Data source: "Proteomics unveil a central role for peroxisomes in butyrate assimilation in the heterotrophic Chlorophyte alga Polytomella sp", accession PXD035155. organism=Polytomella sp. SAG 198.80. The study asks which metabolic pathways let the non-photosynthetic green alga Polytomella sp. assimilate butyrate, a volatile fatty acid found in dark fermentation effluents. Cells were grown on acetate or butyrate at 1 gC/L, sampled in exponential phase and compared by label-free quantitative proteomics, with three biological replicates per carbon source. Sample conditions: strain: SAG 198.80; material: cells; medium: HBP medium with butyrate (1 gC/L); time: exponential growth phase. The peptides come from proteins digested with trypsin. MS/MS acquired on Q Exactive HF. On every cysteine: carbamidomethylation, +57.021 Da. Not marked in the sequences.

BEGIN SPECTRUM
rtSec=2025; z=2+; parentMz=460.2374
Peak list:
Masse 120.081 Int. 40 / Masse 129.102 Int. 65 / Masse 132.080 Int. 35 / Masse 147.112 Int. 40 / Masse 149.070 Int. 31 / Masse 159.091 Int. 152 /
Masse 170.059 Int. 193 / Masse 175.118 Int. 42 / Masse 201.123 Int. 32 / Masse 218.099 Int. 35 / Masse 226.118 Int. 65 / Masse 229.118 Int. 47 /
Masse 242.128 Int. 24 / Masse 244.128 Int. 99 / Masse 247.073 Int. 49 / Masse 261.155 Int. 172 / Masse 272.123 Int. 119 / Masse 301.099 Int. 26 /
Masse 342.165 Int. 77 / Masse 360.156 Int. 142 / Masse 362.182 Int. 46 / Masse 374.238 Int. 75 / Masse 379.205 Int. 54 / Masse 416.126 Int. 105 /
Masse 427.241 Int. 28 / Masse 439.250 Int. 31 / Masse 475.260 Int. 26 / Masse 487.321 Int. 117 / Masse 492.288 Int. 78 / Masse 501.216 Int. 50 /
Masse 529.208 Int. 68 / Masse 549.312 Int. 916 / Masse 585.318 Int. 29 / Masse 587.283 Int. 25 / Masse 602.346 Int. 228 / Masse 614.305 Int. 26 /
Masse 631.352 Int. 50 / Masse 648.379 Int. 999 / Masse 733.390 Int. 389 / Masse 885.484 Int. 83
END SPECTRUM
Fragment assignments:
147.112: y1 +K
261.155: y2 +N
374.238: y3 +L
487.321: y4 +L
602.346: y5 +D
733.390: y6 +M
129.102: y1-18
244.128: y2-17
585.318: y5-17
360.156: int. MDL
159.091: W immonium
Ranked matches:
#1 WMDLLNK [secure]
Modifications: none
Elemental formula: C42H66N10O11S
Matched intensity: 31%
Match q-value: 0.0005
Order not shown by the fragments: none